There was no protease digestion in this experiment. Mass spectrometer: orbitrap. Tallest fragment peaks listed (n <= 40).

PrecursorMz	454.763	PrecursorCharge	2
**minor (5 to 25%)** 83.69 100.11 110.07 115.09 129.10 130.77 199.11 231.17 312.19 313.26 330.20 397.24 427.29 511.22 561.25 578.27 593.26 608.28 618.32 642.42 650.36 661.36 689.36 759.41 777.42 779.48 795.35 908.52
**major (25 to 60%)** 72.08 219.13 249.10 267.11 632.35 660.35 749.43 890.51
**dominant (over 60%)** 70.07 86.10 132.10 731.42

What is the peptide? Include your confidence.
EHSKPVVL (99%)

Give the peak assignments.
70.07: imm. P; 72.08: imm. V; 86.10: imm. L/I; 110.07: imm. H; 132.10: y1; 231.17: y2; 249.10: b2-H2O; 267.11: b2; 427.29: y4; 642.42: y6; 660.35: b6-H2O; 749.43: a7; 759.41: b7-H2O; 777.42: b7; 779.48: y7; 908.52: prec